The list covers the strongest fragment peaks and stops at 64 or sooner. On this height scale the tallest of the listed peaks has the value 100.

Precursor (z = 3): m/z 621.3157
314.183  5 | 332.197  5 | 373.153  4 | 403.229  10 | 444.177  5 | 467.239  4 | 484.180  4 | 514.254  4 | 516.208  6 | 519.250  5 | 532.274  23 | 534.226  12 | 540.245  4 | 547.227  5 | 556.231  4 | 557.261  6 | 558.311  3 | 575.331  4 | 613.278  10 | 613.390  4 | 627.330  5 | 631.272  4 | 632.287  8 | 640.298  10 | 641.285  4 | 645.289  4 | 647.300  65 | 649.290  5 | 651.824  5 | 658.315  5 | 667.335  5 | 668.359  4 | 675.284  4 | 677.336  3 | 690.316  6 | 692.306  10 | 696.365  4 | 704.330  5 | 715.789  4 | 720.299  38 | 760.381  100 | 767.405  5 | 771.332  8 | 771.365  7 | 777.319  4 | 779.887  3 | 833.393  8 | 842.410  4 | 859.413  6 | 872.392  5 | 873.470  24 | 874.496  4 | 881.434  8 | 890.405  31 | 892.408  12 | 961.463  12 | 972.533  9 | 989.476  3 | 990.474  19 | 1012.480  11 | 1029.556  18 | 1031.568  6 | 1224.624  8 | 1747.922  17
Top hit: FAEGEWIGVILDEAQGK
Estimated confidence: 0.99
Elemental formula: C85H128N20O27 | Theoretical neutral mass: 1860.9258 Da | Mass error: -0.3 ppm | Matched intensity: 58% | Bond coverage: 10 of 16 | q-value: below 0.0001 | Neutral mass: 1860.925 Da | Order taken from the database: F1-E5, Q15-K17
Assigned peaks:
760.381 → y7
647.300 → y6
720.299 → b6
890.405 → b8
873.470 → y8
532.274 → y5
1029.556 → y10
534.226 → b5
403.229 → y4
692.306 → a6
972.533 → y9
833.393 → b7
516.208 → b5-H2O
444.177 → internal DEAQ
872.392 → b8-H2O
314.183 → y3-H2O
332.197 → y3
373.153 → internal GEW
514.254 → y5-H2O
989.476 → b9

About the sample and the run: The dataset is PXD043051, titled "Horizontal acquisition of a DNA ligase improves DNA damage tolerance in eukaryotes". The specimen is from Adineta vaga. Recorded for this sample: material: whole animal soluble protein extract. Cleavage enzyme: trypsin. The mass spectrometer was timsTOF Pro.